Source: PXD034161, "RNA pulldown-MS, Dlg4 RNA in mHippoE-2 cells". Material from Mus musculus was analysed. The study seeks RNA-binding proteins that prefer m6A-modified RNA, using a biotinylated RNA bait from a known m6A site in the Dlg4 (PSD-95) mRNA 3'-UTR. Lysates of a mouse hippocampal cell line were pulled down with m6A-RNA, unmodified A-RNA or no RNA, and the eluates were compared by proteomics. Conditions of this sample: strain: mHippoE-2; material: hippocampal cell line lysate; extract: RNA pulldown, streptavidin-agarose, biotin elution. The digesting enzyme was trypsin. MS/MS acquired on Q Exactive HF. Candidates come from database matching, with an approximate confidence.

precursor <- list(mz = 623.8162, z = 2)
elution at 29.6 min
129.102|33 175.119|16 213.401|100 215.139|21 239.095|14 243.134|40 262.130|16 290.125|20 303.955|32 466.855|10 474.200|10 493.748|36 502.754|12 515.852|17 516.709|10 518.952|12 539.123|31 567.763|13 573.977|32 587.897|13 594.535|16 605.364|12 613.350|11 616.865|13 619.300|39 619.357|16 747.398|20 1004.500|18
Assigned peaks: 175.119: y1; 215.139: a2; 243.134: b2; 493.748: y8-H2O++; 502.754: y8++; 619.300: y5; 747.398: y6; 1004.500: y8
Proposed sequence: LEEQKSDLER - probable, 90%
Mods: none | Theoretical neutral mass: 1245.6201 Da | Error: -1.8 ppm | Share of listed intensity explained: 32% | Bond coverage: 4 of 9 | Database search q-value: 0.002 | Taxon: Mus musculus | Observed mass: 1245.618 Da